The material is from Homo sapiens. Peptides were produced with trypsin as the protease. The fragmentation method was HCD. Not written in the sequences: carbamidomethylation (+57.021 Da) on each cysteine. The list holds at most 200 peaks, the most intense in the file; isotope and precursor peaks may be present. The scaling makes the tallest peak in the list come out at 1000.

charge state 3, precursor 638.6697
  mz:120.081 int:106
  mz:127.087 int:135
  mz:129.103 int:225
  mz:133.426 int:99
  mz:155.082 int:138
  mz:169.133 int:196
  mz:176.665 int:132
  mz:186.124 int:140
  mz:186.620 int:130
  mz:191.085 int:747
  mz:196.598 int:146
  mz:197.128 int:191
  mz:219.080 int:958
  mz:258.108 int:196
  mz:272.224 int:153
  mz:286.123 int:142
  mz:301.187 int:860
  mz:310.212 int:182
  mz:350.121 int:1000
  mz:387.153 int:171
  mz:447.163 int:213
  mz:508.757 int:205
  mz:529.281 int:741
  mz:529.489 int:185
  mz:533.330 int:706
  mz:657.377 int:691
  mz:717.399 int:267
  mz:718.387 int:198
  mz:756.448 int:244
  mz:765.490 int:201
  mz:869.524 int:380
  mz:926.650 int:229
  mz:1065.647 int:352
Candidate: M[+15.9949]AMLQEEPVIVKPMPGK (0.98)
Mods: oxidation on M1
Monoisotopic mass: 1912.9824 Da
Bonds covered: 8 of 16
Protein match: Transport and Golgi organization protein 1 homolog (MIA3, Q5JRA6)
Location: 1633-1649
Taxon: Homo sapiens
Stretches of unproven order: M1-A2, L4-E7, P8-V9, P13-M14, P15-K17
Matched peaks: y3 = 301.187; y5 = 529.281; y6 = 657.377; y7 = 756.448; y8 = 869.524; y10 = 1065.647; y10^2 = 533.330; b2 = 219.080; b3 = 350.121; y1-H2O = 129.103; y2-H2O = 186.124; y13-H2O^2 = 717.399; b2-CH4SO = 155.082; b3-CH4SO = 286.123; a2 = 191.085; internal PV-CO = 169.133; internal PV = 197.128; internal QE = 258.108; internal PVI = 310.212; internal QEE = 387.153